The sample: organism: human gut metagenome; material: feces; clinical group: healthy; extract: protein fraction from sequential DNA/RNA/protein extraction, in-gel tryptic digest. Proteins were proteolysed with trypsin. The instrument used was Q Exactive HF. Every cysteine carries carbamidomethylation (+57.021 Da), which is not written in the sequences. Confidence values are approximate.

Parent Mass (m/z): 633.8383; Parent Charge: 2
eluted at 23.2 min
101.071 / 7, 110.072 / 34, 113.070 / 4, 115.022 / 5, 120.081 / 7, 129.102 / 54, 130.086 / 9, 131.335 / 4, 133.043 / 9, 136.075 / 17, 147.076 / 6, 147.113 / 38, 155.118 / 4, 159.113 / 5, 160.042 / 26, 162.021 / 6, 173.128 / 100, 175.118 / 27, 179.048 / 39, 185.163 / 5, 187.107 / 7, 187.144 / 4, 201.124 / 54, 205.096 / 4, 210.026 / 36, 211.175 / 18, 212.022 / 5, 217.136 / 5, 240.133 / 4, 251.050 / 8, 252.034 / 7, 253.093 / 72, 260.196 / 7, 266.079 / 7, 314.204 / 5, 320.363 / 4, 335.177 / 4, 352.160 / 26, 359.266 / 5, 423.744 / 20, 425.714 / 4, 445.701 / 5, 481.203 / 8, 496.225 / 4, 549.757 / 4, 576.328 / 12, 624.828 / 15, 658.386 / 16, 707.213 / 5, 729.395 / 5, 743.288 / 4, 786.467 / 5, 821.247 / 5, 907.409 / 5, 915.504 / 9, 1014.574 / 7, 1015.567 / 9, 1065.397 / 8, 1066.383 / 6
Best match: DHVEKPSDVLK
Reliability: 0.99
Next best: none
Elemental formula: C55H91N15O19
Explained intensity: 38%
Bond coverage: 8 of 10
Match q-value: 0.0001
Neutral mass: 1265.662 Da
Order not fixed by the main ion series: P6-D8
Annotation: 110.072 is imm H, 129.102 is y1-H2O, 130.086 is y1-NH3, 147.113 is y1, 253.093 is b2, 260.196 is y2, 352.160 is b3, 359.266 is y3, 445.701 is b8-H2O^2+, 481.203 is b4, 576.328 is y10^2+, 624.828 is parent-H2O^2+, 658.386 is y6, 786.467 is y7, 915.504 is y8, 1014.574 is y9